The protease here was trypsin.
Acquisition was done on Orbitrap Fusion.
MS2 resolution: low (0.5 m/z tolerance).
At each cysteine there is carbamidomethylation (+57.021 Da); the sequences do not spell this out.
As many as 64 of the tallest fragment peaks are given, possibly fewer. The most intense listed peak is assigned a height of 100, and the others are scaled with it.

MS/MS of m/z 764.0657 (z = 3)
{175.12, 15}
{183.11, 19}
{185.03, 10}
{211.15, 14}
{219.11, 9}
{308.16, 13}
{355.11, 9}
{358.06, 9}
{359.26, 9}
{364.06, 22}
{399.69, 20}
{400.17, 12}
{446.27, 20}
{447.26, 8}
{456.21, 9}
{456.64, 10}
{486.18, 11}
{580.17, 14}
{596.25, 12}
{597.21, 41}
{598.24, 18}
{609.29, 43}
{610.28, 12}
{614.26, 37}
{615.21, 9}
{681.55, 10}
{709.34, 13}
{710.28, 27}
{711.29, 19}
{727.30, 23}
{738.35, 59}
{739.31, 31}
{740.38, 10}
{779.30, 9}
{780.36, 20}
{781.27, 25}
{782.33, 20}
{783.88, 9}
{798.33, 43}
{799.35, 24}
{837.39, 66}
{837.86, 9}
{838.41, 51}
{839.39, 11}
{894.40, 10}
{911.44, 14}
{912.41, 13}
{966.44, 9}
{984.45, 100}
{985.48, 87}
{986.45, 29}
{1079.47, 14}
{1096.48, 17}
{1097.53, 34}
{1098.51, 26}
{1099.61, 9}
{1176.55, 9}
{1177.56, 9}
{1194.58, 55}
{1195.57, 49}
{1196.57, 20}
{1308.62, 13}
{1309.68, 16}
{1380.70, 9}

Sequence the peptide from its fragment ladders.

The precursor m/z of 764.0657 at charge 3+ translates to a neutral mass of 2289.175 Da.

y ladder as read from the C-terminus, with water plus a proton (19.018) as the base:
y1 175.12: +156.10 = R
y3 359.26: +184.14 = a gap, perhaps A + L/I, or P + S
y4 446.27: +87.01 = S
y5 609.29: +163.02 = Y
y6 738.35: +129.06 = E
y7 837.39: +99.04 = V
y8 984.45: +147.06 = F
y9 1097.53: +113.08 = L/I
y10 1194.58: +97.05 = P
y11 1308.62: +114.04 = N
MH+ - last y ion: 981.56 = a gap (residues unknown)

For the b series, read from the N-terminus and start from a proton (1.007):
b(n) 486.18: +485.17 = a gap (residues unknown)
b(n) 614.26: +128.08 = K/Q
b(n) 727.30: +113.04 = L/I
b(n) 798.33: +71.03 = A
b(n) 911.44: +113.11 = L/I
b(n) 1096.48: +185.04 = a gap, perhaps A + N, or G + K/Q

The complement of y 1308.62 lies 71.13 from b 911.44: A

Sequence with mass gaps: <485.17>(K/Q)LALANPLFVEYS<184.14>R. L stands for leucine or isoleucine, which have the same mass.

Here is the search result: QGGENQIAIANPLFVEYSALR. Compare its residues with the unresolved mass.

- QGGEN: calculated 485.187, observed 485.17
- AL: calculated 184.121, observed 184.14
Its calculated mass is 2289.175 Da, and the precursor gives 2289.175.

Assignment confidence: 99%
Fragment assignments: 175.12 -> y1; 355.11 -> b4-NH3; 359.26 -> y3; 446.27 -> y4; 486.18 -> b5; 596.25 -> b6-H2O; 597.21 -> b12++; 609.29 -> y5; 610.28 -> y5 isotope; 614.26 -> b6; 615.21 -> b6 isotope; 709.34 -> b7-H2O; 710.28 -> b7-NH3; 727.30 -> b7; 738.35 -> y6; 739.31 -> y6 isotope; 780.36 -> b8-H2O; 781.27 -> b8-NH3; 798.33 -> b8; 799.35 -> b8 isotope; 837.39 -> y7; 911.44 -> b9; 966.44 -> b18++ or y8-H2O; 984.45 -> y8; 1079.47 -> b11-NH3 or y9-H2O; 1096.48 -> b11; 1097.53 -> y9; 1098.51 -> y9 isotope; 1176.55 -> y10-H2O or b12-NH3; 1194.58 -> y10; 1195.57 -> y10 isotope; 1308.62 -> y11